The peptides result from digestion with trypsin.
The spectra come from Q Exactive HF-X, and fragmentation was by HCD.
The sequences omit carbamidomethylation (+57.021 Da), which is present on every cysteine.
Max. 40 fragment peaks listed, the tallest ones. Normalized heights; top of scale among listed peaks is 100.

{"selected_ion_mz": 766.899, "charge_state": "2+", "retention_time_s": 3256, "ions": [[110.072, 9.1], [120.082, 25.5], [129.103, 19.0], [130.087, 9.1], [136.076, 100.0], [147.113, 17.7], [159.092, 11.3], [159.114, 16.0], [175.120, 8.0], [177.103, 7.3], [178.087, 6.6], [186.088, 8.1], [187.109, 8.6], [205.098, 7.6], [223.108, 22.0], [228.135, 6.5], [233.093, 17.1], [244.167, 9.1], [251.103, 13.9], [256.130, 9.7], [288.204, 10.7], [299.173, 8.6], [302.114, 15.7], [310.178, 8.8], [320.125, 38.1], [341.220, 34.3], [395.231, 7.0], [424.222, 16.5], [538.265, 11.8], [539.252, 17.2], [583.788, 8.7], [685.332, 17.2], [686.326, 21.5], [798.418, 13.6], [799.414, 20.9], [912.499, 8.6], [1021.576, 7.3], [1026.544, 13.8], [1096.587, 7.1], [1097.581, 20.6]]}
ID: YSSVANLLFNNYK
Certainty: near certain
Modified residues: none
Chemical formula: C71H105N17O21
Theoretical neutral mass: 1531.7671 Da
Backbone bonds with an ion: 8 of 12
Stretches of unproven order: Y1-S2, S3-V4, A5-L7
Interpreted peaks:
imm(Y)	136.08
b3-18	320.13
internal NLL	341.22
imm(F)	120.08
a2	223.11
y1-18	129.10
y1	147.11
y5	685.33
b2-18	233.09
y3	424.22
internal SV-28	159.11
b2	251.10
y6	798.42
y4	538.27
y1-17	130.09
y2	310.18
internal ANL	299.17
internal SV	187.11
internal AN	186.09
y9	1096.59
internal NL	228.14